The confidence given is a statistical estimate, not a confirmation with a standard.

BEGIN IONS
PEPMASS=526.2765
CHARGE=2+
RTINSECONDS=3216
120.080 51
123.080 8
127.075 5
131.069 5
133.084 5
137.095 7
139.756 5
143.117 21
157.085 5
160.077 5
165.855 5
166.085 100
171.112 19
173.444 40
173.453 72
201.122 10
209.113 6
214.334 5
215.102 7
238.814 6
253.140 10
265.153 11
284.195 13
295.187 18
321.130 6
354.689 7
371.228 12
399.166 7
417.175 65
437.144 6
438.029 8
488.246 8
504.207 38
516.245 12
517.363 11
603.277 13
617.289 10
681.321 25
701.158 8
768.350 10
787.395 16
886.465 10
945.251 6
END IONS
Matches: {"AVISPGFDVF": 0.99}
Chemical formula: C51H74N10O14 | Precursor error: -0.1 ppm | Matched intensity: 53% | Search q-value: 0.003 | Organism: Homo sapiens
Ion assignments:
| m/z | ion |
|---|---|
| 120.080 | imm. F |
| 143.117 | a2 |
| 166.085 | y1 |
| 171.112 | b2 |
| 201.122 | int IS |
| 215.102 | int DV |
| 265.153 | y2 |
| 284.195 | b3 |
| 371.228 | b4 |
| 417.175 | int PGFD |
| 516.245 | int PGFDV |
| 681.321 | y6 |
| 768.350 | y7 |
| 787.395 | b8 |
| 886.465 | b9 |

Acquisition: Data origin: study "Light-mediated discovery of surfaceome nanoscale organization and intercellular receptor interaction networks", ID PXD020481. Recorded for this sample: organism: Homo sapiens; material: purified holo-transferrin coupled to thiorhodamine singlet oxygen generator; biocytin-hydrazide: none; method: nanoLC reversed phase C18, Orbitrap Fusion Lumos, data-dependent acquisition. The peptides come from proteins digested with trypsin. How were the ions fragmented? By HCD.